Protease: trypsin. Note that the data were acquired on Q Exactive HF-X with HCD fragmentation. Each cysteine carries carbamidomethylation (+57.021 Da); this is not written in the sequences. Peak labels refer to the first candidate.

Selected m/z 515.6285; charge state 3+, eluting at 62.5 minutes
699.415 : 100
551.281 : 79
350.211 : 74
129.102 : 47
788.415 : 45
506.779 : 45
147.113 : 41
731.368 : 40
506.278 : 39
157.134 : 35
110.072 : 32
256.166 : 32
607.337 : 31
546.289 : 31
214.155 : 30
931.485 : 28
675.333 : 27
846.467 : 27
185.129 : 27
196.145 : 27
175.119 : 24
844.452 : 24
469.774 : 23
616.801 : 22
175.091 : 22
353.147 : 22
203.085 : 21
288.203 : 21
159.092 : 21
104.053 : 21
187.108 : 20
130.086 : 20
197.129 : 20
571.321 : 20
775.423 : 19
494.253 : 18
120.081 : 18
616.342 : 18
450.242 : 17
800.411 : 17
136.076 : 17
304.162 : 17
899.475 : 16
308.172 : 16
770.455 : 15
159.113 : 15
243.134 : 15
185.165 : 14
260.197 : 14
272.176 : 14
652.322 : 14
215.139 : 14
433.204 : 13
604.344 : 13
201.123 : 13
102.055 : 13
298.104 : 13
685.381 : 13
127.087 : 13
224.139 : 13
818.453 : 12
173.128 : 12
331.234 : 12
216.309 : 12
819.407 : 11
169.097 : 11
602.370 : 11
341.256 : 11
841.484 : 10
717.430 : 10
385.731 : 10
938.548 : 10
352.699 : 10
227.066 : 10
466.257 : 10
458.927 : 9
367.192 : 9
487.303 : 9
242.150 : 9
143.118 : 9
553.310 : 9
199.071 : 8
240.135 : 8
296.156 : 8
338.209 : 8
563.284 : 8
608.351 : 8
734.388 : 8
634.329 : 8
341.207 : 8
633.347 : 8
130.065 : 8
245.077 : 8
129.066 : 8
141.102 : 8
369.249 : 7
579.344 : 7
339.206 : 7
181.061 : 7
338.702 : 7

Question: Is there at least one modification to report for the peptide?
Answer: No, nothing to report.

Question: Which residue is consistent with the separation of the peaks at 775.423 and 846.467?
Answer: gap=71.044; residue=alanine (A); residue mass=71.037

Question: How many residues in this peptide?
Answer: It contains 14 residues.

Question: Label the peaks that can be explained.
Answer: imm E at 102.055, imm H at 110.072, y1-H2O at 129.102, y1-NH3 at 130.086, a2 at 143.118, y1 at 147.113, imm W at 159.092, PAA internal at 240.135, b3 at 308.172, y6-H2O(2+) at 341.207, y6(2+) at 350.211, b6(2+) at 352.699, y7(2+) at 385.731, y12(3+) at 458.927, a4 at 466.257, y9(2+) at 469.774, b4 at 494.253, PGRLE internal at 553.310, a5 at 579.344, y5 at 602.370, b5 at 607.337, y6 at 699.415, y7 at 770.455, b7 at 775.423, y8 at 841.484, b8 at 846.467, y9 at 938.548

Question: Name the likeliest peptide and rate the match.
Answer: LGHWLPAAPGRLEK
Match probability: 0.99